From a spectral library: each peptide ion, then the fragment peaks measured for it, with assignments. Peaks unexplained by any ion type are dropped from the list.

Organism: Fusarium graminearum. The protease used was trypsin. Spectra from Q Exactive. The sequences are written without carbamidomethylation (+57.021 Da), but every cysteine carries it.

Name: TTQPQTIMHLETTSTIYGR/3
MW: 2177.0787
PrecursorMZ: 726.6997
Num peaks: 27
175.107 16 a2
185.093 34 b2-H2O
203.103 13 b2
226.119 30 int. QP
249.161 12 int. IY-CO
277.155 16 int. IY
309.157 10 int. TQP-H2O
313.152 17 b3-H2O
327.167 22 int. TQP
395.203 15 y3
440.252 11 int. PQTI
609.336 13 y5
639.331 15 y11++
696.369 19 y6
708.352 20 int. PQTIMH
797.419 17 y7
811.915 14 y14++
812.419 16 y14++ M+1
898.466 32 y8
924.472 67 y16++
924.975 100 y16++ M+1
979.495 9 y17-H2O++
979.993 26 y17-NH3++
1027.509 58 y9
1140.596 47 y10
1277.656 48 y11
1408.695 30 y12
Match confidence: confident, 99%

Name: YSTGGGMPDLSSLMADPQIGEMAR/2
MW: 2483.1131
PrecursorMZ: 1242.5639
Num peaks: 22
175.119 2 y1
213.087 4 int. PD
326.171 4 int. PDL
377.198 4 y3
413.204 3 int. PDLS
505.208 2 b6-H2O
563.262 12 y5
613.320 2 int. PDLSSL
636.247 3 b7-H2O
654.256 3 b7
676.347 4 y6
884.436 3 y8-NH3
901.458 100 y8
1016.484 10 y9
1087.523 11 y10
1218.565 12 y11
1331.644 5 y12
1418.682 9 y13
1505.713 12 y14
1618.807 6 y15
1733.816 2 y16
1830.879 30 y17
Match confidence: confident, 99%

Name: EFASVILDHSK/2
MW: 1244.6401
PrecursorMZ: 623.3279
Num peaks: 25
86.097 100 immonium L/I
102.056 9 a1
110.072 30 immonium H
120.081 42 immonium F
129.103 29 y1-H2O
147.113 15 y1
199.181 42 int. IL-CO
225.099 12 int. HS
227.176 31 int. IL
234.146 12 y2
249.124 91 a2
253.094 9 int. DH
259.108 23 b2-H2O
277.119 32 b2
330.145 18 b3-H2O
353.193 12 y3-H2O
371.204 38 y3
417.177 18 b4-H2O
486.231 28 y4
599.317 44 y5
694.396 10 y6-H2O
712.401 67 y6
811.470 23 y7
898.502 36 y8
969.537 33 y9
Match confidence: confident, 99%

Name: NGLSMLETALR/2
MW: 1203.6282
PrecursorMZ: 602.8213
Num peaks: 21
84.045 8 immonium E-H2O
86.097 67 immonium L/I
102.056 6 immonium E
144.077 13 a2
171.113 5 int. GL
172.072 58 b2
175.120 18 y1
201.124 6 int. LS
267.146 6 b3-H2O
268.130 16 b3-NH3
285.156 37 b3
354.178 6 b4-H2O
355.162 7 b4-NH3
359.242 4 y3
460.289 18 y4
589.332 33 y5
702.416 44 y6
833.456 32 y7
902.480 6 y8-H2O
920.490 100 y8
1033.577 7 y9
Match confidence: confident, 99%

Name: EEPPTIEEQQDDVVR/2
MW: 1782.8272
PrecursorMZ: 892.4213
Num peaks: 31
171.113 1 int. PT-CO
175.119 4 y1
181.098 1 int. PT-H2O
199.109 2 int. PT
231.098 2 a2
241.083 2 b2-H2O
259.093 5 b2
274.187 1 y2
278.151 2 int. PPT-H2O
296.161 4 int. PPT
338.135 1 b3-H2O
373.256 6 y3
409.246 2 int. PPTI
441.234 1 int. PTIE
488.284 5 y4
538.288 4 int. PPTIE
603.314 2 y5
667.330 3 b6
714.854 11 y12++
731.371 4 y6
754.374 6 y13-H2O++
763.380 100 y13++
842.410 1 y7-NH3
859.429 6 y7
988.472 9 y8
1099.512 2 y9-H2O
1117.516 18 y9
1230.601 8 y10
1331.648 7 y11
1428.700 14 y12
1525.757 3 y13
Match confidence: confident, 99%

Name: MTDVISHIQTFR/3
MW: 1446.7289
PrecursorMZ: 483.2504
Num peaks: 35
104.054 72 immonium M
110.072 27 immonium H
120.081 5 immonium F
175.120 16 y1
187.108 30 int. DV-CO
189.087 6 int. TD-CO
197.104 5 int. SH-CO
201.124 5 int. IS
205.101 32 a2
215.103 18 int. DV
217.083 29 int. TD
225.099 21 int. SH
233.096 11 b2
316.151 25 int. TDV
320.172 5 int. ISH-H2O
322.188 5 y2
330.113 5 b3-H2O
338.183 14 int. ISH
348.125 5 b3
401.223 33 y6++
423.235 15 y3
435.734 5 y7-H2O++
444.739 38 y7++
501.281 20 y8++
534.270 8 y4-NH3
550.816 12 y9++
551.296 47 y4
608.329 13 y10++
658.854 11 y11++
664.380 59 y5
801.439 38 y6
870.460 5 y7-H2O
871.453 6 y7-NH3
888.471 100 y7
1001.556 31 y8
Match confidence: confident, 99%